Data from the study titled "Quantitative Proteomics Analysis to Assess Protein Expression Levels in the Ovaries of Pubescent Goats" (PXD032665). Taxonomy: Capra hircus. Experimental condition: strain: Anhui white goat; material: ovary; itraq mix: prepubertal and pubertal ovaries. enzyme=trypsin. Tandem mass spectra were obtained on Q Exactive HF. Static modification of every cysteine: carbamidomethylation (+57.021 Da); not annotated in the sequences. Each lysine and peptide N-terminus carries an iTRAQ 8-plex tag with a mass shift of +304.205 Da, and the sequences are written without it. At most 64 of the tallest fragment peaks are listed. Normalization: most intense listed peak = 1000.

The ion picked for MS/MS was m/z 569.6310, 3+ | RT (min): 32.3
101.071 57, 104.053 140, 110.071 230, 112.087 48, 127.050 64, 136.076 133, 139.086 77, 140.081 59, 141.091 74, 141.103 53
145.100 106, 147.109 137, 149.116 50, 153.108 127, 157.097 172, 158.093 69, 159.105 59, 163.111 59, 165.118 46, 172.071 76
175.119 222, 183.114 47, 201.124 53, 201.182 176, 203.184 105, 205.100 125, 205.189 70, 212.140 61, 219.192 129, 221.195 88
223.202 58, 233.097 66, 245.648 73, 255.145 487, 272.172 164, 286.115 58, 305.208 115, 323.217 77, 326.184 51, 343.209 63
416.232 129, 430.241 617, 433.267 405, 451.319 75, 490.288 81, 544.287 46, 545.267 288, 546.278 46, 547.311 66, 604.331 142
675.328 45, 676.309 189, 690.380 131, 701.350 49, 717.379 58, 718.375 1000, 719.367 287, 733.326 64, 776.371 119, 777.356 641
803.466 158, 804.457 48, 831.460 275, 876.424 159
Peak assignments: 101.07 (immonium Q), 104.05 (immonium M), 112.09 (immonium R-NH3), 158.09 (y1-NH3), 172.07 (internal-GN), 175.12 (y1), 183.11 (internal-VT-H2O), 201.12 (internal-VT), 205.10 (internal-TM-CO), 233.10 (internal-TM), 255.15 (y2-NH3), 272.17 (y2), 286.12 (internal-GGGN), 326.18 (y3-NH3), 343.21 (y3), 430.24 (y4), 433.27 (b1), 490.29 (b2), 545.27 (y5), 547.31 (b3), 604.33 (b4), 676.31 (y6), 690.38 (a5), 701.35 (b5-NH3), 718.38 (b5), 777.36 (y7), 803.47 (a6), 831.46 (b6), 876.42 (y8)
Candidate sequences: {"QGGGNLVTMN[Deamidated]SAPR": "near certain"}
Mods: deamidation on N10; Chemical formula: C63[13C]7H119N22[15N]O24S; Monoisotopic mass: 1705.8724 Da; Precursor mass error: -0.7 ppm; Intensity explained: 64%; Bonds covered: 13 of 13; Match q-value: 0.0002; Protein's organism: Capra hircus; Observed mass: 1705.871 Da; Order not fixed by the main ion series: none